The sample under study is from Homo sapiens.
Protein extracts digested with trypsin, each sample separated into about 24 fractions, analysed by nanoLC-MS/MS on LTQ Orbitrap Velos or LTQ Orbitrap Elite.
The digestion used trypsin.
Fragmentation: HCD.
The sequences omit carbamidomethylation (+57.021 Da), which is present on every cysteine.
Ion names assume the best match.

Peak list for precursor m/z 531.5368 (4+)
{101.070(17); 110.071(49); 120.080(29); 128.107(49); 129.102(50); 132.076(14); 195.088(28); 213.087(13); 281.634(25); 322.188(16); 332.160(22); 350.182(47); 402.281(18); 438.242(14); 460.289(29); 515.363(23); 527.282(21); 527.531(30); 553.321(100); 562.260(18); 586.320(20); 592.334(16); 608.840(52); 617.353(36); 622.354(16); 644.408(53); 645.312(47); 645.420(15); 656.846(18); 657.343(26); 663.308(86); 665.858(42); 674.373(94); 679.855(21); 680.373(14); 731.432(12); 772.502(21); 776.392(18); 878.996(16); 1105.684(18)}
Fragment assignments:
402.281  y3
515.363  y4
644.408  y5
772.502  y6
460.289  y7^2
553.321  y9^2
617.353  y10^2
674.373  y11^2
350.182  b3
562.260  b5
281.634  b5^2
663.308  b6
332.160  b6^2
776.392  b7
129.102  y1-H2O
608.840  y10-NH3^2
665.858  y11-NH3^2
128.107  a1
322.188  a3
527.282  precursor-NH3^4
195.088  internal GH
213.087  internal PD
101.070  Q immonium
110.071  H immonium
120.080  F immonium
527.531  precursor-NH3^4+i
Candidates:
1) (+42.01)-LGHPDTLNQGEFKELVRK	very strong, 99%
Modifications: acetylation on the N-terminus
Formula: C94H151N27O29
Error: +0.5 ppm
Share of listed intensity explained: 79%
Backbone bonds with an ion: 11 of 17
From protein: Protein S100-A9 (S100A9, P06702)
Order not shown by the fragments: L1-H3, P4-D5, G10-E11, V16-K18